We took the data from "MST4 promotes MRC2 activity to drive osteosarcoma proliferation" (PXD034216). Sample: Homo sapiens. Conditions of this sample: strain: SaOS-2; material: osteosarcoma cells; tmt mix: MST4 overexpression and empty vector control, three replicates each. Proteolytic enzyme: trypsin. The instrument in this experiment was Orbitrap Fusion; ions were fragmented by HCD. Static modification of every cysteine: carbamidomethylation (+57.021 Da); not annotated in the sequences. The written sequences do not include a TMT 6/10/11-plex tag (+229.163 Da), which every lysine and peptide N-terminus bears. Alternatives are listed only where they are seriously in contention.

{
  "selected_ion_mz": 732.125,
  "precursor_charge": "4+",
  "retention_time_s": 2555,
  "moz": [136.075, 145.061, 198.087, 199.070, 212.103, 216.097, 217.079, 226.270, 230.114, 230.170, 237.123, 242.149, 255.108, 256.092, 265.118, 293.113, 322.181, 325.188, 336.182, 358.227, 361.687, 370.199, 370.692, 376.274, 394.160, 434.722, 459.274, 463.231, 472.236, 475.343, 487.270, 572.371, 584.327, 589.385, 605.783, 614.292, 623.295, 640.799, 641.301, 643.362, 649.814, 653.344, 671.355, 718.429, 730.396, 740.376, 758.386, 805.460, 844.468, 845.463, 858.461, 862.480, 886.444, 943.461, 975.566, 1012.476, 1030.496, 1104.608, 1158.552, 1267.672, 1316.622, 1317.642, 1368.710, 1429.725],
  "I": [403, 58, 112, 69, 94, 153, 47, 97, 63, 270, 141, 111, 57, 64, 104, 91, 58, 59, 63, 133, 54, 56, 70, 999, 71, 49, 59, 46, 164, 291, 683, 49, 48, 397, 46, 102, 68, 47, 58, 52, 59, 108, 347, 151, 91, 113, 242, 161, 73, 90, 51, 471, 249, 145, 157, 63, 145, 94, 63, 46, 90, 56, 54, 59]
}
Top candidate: QEPSSQGSQSALQTYELGSENVK
Estimated probability: 99%
Modifications: only the fixed ones | Elemental formula: C118[13C]8H203N31[15N]2O46 | Calculated mass: 2924.4769 Da | Share of listed intensity explained: 83% | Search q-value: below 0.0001 | Source protein: Transmembrane protein 154 (TMEM154, Q6P9G4) | Location: 108-130 | Species: Homo sapiens
What each peak is: 376.27 y1, 475.34 y2, 589.39 y3, 718.43 y4, 805.46 y5, 862.48 y6, 975.57 y7, 1104.61 y8, 1267.67 y9, 1368.71 y10, 358.23 b1, 487.27 b2, 584.33 b3, 671.36 b4, 758.39 b5, 886.44 b6, 943.46 b7, 1030.50 b8, 1158.55 b9, 1316.62 b11, 844.47 y6-H2O, 845.46 y6-NH3, 653.34 b4-H2O, 740.38 b5-H2O, 459.27 a2, 643.36 a4, 730.40 a5, 145.06 internal-GS, 198.09 internal-SQ-H2O, 199.07 internal-SE-H2O, 212.10 internal-QT-H2O, 216.10 internal-SQ, 217.08 internal-SE, 230.11 internal-QT, 237.12 internal-TY-CO, 242.15 internal-LQ, 265.12 internal-TY, 293.11 internal-YE, 394.16 internal-TYE, 136.08 imm Y, 230.17 whole tag